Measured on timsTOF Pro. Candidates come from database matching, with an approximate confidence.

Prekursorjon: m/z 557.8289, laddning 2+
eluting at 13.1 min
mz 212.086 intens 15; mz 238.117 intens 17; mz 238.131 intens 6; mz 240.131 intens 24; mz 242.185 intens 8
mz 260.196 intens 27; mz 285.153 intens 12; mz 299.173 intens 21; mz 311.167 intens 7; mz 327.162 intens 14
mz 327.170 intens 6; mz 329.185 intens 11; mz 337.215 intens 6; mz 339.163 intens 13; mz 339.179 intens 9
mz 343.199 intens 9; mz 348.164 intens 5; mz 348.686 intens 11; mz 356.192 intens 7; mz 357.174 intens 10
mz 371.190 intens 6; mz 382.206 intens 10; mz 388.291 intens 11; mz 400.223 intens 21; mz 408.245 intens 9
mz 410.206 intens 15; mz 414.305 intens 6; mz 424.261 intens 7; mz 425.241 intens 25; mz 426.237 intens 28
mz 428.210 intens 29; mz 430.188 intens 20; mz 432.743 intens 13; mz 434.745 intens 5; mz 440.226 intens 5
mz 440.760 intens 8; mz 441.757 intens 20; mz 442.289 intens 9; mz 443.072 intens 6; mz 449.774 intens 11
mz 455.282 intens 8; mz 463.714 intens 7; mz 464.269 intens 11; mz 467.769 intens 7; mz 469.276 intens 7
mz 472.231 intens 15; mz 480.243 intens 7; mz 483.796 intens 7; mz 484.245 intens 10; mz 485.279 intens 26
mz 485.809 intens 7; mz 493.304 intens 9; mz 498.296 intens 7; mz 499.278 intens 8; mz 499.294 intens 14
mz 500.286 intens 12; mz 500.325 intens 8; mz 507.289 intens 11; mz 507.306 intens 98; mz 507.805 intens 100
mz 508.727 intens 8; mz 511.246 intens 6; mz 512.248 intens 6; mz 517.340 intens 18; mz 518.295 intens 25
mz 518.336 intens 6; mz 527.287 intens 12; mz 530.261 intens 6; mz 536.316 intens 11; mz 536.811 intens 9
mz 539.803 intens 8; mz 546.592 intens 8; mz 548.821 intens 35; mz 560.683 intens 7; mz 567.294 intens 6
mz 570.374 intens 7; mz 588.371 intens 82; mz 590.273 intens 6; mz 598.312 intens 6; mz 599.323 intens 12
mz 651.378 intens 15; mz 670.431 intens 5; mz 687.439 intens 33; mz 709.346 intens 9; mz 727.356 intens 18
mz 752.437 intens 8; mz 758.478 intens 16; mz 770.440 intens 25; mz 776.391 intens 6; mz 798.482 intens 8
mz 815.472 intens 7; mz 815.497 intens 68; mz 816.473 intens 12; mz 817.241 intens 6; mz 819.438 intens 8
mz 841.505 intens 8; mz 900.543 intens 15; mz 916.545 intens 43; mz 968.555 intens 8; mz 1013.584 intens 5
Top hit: TPTGAVAEKLK
Match probability: 0.99
Other candidates: none
Modifications: none | Chemical formula: C49H87N13O16 | Error: +3.5 ppm | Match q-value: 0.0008 | Source protein: Late embryogenesis abundant protein At3g53040-like (LOC101494467, A0A1S2Y0W2) | Organism: Cicer arietinum | Cleavage: one end was not made by the enzyme | Residues whose order the peaks leave open: none
Peaks accounted for:
m/z 507.805: y10²⁺ isotope
m/z 507.306: y10²⁺
m/z 588.371: y5
m/z 815.497: y8
m/z 916.545: y9
m/z 548.821: prec-H2O²⁺
m/z 687.439: y6
m/z 428.210: b5
m/z 426.237: internal PTGAV
m/z 260.196: y2
m/z 299.173: internal GAVA
m/z 517.340: y4
m/z 727.356: b8
m/z 758.478: y7
m/z 410.206: b5-H2O
m/z 339.163: b4-H2O
m/z 527.287: b6
m/z 388.291: y3
m/z 449.774: y9-H2O²⁺
m/z 357.174: b4
m/z 408.245: y8²⁺
m/z 709.346: b8-H2O
m/z 242.185: y2-H2O
m/z 798.482: y8-NH3
m/z 968.555: b10
m/z 498.296: y10-H2O²⁺
m/z 371.190: internal AVAE
m/z 598.312: b7
m/z 1013.584: y10